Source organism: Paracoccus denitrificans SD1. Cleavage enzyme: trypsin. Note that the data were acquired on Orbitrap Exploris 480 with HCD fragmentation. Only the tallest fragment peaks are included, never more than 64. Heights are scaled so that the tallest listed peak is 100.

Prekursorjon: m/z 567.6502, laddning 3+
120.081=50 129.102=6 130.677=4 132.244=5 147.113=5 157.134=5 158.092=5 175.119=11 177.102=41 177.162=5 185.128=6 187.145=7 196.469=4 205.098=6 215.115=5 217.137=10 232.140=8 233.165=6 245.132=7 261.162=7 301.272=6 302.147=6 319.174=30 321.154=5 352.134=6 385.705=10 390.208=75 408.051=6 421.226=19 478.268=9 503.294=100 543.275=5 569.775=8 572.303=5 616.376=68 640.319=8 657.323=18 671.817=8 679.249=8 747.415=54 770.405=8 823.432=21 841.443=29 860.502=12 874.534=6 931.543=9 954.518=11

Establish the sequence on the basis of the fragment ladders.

The neutral mass is 1699.929 Da for the 3+ precursor at m/z 567.6502.

The y ladder begins at 19.018 (water plus a proton) and is read from the C-terminus:
y1 175.119: +156.101 = R
y2 232.140: +57.021 = G
y3 319.174: +87.034 = S
y4 390.208: +71.034 = A
y5 503.294: +113.086 = L/I
y6 616.376: +113.082 = L/I
y7 747.415: +131.039 = M
y8 860.502: +113.087 = L/I
y9 931.543: +71.041 = A
Between the last y ion and the whole peptide (MH+): 769.39 = an unresolved gap

Starting from a proton (1.007), the b series reads from the N-terminus:
b ion 657.323: +656.316 = an unresolved gap
b ion 770.405: +113.082 = L/I
b ion 841.443: +71.038 = A
b ion 954.518: +113.075 = L/I

Together the steps give {656.316}LALMLLASGR, with each open stretch written as its mass. L = Leu or Ile.

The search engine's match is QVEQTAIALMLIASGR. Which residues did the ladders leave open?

- QVEQTA: calculated 656.313, observed 656.316
Total: 1699.929 Da calculated, 1699.929 Da from the precursor.

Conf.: near certain
Identified fragments:
157.13	int AI-CO
158.09	y1-NH3
175.12	y1
185.13	int AI
215.12	y2-NH3
217.14	int LM-CO
232.14	y2
245.13	int LM
302.15	y3-NH3
319.17	y3
390.21	y4
503.29	y5
616.38	y6
657.32	b6
747.42	y7
770.41	b7
823.43	b8-H2O
841.44	b8
860.50	y8
931.54	y9
954.52	b9